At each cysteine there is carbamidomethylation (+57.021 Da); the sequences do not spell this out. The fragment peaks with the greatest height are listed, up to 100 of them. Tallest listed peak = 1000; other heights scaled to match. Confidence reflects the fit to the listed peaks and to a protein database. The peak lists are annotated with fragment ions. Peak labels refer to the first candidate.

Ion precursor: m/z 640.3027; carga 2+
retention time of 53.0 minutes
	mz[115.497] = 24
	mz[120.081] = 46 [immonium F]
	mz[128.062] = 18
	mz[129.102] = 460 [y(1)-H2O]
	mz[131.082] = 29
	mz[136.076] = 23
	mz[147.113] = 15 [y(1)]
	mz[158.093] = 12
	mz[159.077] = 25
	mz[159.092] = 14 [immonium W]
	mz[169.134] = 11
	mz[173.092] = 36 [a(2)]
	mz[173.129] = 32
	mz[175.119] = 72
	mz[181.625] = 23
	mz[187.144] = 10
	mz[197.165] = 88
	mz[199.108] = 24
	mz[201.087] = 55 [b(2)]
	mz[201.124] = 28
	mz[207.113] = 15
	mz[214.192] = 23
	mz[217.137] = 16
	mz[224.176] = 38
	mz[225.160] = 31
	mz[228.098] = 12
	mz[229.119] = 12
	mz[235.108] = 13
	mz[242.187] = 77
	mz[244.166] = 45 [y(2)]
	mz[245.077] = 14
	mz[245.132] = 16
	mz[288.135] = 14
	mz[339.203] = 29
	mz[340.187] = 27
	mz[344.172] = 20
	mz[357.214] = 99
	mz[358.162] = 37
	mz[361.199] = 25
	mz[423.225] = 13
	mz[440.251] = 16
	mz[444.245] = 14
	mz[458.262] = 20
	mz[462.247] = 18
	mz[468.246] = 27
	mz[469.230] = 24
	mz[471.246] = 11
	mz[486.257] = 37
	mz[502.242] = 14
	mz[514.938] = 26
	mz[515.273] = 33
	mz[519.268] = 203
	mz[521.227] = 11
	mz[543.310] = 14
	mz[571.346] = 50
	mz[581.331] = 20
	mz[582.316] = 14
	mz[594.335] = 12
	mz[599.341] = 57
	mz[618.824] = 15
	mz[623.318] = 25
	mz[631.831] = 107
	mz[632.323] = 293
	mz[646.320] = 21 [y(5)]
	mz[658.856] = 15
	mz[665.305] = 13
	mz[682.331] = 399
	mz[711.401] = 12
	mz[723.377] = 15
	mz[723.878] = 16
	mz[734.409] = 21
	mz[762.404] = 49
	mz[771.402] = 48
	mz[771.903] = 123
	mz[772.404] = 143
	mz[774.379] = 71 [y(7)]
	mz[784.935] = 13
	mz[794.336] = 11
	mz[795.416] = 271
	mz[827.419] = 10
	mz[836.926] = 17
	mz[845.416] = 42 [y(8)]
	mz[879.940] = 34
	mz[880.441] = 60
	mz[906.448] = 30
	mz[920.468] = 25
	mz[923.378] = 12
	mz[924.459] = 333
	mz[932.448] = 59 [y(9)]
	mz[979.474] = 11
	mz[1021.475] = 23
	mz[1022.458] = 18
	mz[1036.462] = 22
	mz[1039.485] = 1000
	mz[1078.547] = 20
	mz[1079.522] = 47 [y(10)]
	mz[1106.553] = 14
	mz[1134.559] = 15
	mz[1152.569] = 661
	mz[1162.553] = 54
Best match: AEFSAGASWEPK - fairly high, 90%
Modified residues: none; Matched intensity: 14%; Measured neutral mass: 1278.591 Da
Likely also present: KLDELYGTWR [z=2] - 175.119 [y(1)], 242.187 [b(2)], 357.214 [b(3)], 361.199 [y(2)], 462.247 [y(3)], 486.257 [b(4)], 519.268 [y(4)], 599.341 [b(5)], 682.331 [y(5)], 762.404 [b(6)], 795.416 [y(6)], 920.468 [b(8)], 924.459 [y(7)], 1039.485 [y(8)], 1106.553 [b(9)], 1152.569 [y(9)]

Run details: This sample is of Cricetulus griseus origin. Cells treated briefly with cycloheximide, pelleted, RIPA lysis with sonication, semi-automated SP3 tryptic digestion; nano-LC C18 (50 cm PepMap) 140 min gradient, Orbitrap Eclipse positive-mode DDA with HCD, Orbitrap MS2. Sample details: strain: CHO-K1GS (non-antibody producing); material: cell pellet; medium: CD FortiCHO with 4 mM L-glutamine; treatment: cycloheximide before harvest; dose: 100 µg/ml for 5 min; time: 96 h (exponential phase). The digestion used trypsin. Mass spectrometer: Orbitrap Eclipse. Fragmentation method: HCD.